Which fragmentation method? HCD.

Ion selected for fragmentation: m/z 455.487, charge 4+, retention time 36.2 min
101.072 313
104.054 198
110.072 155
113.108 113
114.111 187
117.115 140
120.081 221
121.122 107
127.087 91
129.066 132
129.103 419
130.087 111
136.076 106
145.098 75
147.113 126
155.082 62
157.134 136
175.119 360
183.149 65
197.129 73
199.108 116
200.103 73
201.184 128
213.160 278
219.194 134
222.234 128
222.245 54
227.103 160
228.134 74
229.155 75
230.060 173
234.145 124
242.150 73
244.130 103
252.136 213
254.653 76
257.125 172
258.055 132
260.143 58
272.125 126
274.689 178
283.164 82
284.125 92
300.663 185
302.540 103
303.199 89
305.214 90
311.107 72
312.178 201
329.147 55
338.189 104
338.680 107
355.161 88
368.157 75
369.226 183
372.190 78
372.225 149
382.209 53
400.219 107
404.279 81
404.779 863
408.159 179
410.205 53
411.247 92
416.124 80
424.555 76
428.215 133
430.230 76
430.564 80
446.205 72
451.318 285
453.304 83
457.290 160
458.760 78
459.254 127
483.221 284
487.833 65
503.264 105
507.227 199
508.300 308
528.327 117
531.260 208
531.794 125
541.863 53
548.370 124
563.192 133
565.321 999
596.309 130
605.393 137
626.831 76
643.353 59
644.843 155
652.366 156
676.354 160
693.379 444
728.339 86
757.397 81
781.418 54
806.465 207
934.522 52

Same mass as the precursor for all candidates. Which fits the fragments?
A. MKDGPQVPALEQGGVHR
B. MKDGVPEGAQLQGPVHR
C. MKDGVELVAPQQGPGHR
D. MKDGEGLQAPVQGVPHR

MKDGVPEGAQLQGPVHR (B). The b and y ions that match come to 4 for A, 15 for B, 6 for C and 8 for D.

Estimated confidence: 99%
Identified fragments:
m/z 101.072: immonium Q
m/z 104.054: immonium M
m/z 110.072: immonium H
m/z 175.119: y1
m/z 254.653: y4++
m/z 257.125: b5-H2O++
m/z 260.143: b2
m/z 272.125: int. DGV
m/z 283.164: y5++
m/z 284.125: int. PEG
m/z 312.178: y2
m/z 338.680: y6-NH3++
m/z 355.161: int. PEGA
m/z 382.209: int. QGPV
m/z 400.219: int. KDGV
m/z 411.247: y3
m/z 430.230: y12+++
m/z 430.564: y12+++ M+1
m/z 459.254: y8-NH3++
m/z 483.221: int. PEGAQ
m/z 503.264: a5
m/z 508.300: y4
m/z 531.260: b5
m/z 531.794: y10++
m/z 565.321: y5
m/z 596.309: int. PEGAQL
m/z 644.843: y12++
m/z 676.354: y6-NH3
m/z 693.379: y6
m/z 806.465: y7
m/z 934.522: y8